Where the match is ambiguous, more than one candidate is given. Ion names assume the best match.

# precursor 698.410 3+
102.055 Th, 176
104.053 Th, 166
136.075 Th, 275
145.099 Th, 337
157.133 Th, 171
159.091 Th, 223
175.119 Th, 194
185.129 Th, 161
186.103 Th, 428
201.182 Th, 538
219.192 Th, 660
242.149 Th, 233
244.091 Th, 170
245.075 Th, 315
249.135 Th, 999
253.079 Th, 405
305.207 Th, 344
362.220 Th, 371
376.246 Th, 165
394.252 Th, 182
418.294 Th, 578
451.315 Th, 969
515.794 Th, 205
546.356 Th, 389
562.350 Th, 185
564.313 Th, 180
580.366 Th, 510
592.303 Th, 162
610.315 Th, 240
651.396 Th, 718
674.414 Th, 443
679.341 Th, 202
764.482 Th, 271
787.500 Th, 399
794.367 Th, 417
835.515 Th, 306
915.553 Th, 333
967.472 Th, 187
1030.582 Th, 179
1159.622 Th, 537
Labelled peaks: [(451.315, "y(1)"), (580.366, "y(2)"), (651.396, "y(3)"), (764.482, "y(4)"), (835.515, "y(5)"), (418.294, "b(1)"), (546.356, "b(2)"), (674.414, "b(3)"), (787.500, "b(4)"), (915.553, "b(5)"), (1030.582, "b(6)"), (1159.622, "b(7)"), (562.350, "y(2)-H2O"), (157.133, "int AL-CO"), (185.129, "int AL"), (242.149, "int QL"), (244.091, "int QD"), (245.075, "int DE"), (102.055, "Imm-E")]
Potential peptides:
1. [iTRAQ8plex]-LQQLQDEVALAEK[iTRAQ8plex] | 99%
PTMs: an iTRAQ 8-plex tag on the N-terminus and an iTRAQ 8-plex tag on K13; Elemental formula: C78[13C]14H157N23[15N]2O29; Calculated monoisotopic mass: 2092.1989 Da; Matched intensity: 51%; Cleavages seen: 12 of 12; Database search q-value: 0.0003; Neutral mass: 2092.208 Da

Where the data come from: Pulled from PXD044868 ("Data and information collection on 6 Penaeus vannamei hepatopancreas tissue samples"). The origin of the sample is Penaeus vannamei. The sample: material: hepatopancreas; treatment: white spot syndrome virus infection; time: 12 h post infection. Protein digestion was performed with trypsin. The mass spectrometer was Q Exactive HF.